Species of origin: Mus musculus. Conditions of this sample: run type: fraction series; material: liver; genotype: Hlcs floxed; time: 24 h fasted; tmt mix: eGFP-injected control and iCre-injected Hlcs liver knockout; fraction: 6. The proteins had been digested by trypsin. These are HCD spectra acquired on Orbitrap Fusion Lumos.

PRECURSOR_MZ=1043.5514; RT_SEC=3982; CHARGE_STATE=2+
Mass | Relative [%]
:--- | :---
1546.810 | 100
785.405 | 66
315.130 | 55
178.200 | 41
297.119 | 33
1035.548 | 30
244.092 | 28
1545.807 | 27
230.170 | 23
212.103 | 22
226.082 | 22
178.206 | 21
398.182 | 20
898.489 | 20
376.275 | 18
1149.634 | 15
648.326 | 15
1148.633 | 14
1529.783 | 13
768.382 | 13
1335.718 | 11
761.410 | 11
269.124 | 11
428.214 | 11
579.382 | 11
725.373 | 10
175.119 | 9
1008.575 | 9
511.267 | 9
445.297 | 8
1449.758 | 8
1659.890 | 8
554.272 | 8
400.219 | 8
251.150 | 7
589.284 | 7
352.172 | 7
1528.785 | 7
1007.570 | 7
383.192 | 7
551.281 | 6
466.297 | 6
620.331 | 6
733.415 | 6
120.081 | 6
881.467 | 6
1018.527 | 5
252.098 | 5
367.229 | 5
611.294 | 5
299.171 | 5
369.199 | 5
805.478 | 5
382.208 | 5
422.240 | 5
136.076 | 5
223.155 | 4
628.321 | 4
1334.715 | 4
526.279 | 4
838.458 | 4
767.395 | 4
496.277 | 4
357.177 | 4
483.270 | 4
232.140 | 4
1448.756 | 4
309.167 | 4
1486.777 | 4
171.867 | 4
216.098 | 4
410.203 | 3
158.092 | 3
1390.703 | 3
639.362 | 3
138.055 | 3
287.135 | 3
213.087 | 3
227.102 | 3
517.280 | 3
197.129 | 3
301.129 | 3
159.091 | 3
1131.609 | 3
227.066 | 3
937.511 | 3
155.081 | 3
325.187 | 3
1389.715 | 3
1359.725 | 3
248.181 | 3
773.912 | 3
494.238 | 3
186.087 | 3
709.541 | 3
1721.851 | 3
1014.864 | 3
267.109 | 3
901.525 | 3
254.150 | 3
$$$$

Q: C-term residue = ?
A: That is arginine (R).

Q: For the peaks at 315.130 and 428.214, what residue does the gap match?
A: Gap 113.084: leucine or isoleucine (L/I), residue mass 113.084.

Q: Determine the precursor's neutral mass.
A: The neutral mass is 2085.088 Da, from (m/z − 1.00728) × 2.

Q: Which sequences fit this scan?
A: ENALLPNWLHLPVGYHGR (very high, 99%)

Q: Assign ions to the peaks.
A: 136.076 -> Imm-Y, 158.092 -> y1-NH3, 159.091 -> Imm-W, 175.119 -> y1, 186.087 -> internal NA, 197.129 -> internal PV, 212.103 -> internal PN, 216.098 -> a2, 223.155 -> internal LH-CO, 226.082 -> b2-H2O, 227.066 -> b2-NH3, 232.140 -> y2, 244.092 -> b2, 251.150 -> internal LH, 254.150 -> internal PVG, 287.135 -> a3, 297.119 -> b3-H2O, 299.171 -> internal NAL, 301.129 -> internal NW, 315.130 -> b3, 325.187 -> internal LPN, 352.172 -> y3-NH3, 369.199 -> y3, 398.182 -> internal PNW, 400.219 -> a4, 410.203 -> b4-H2O, 428.214 -> b4, 511.267 -> internal LPNW, 554.272 -> internal PVGYH, 589.284 -> y5, 611.294 -> internal PVGYHG, 648.326 -> internal PNWLH, 761.410 -> internal PNWLHL, 768.382 -> y7-NH3, 785.405 -> y7, 881.467 -> y8-NH3, 898.489 -> y8, 1018.527 -> y9-NH3, 1035.548 -> y9, 1131.609 -> y10-NH3, 1148.633 -> y10, 1149.634 -> y10 M+1, 1334.715 -> y11, 1448.756 -> y12, 1528.785 -> y13-NH3, 1545.807 -> y13

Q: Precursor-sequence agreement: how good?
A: The m/z calculates to 1043.5527, so the error is -1.2 ppm.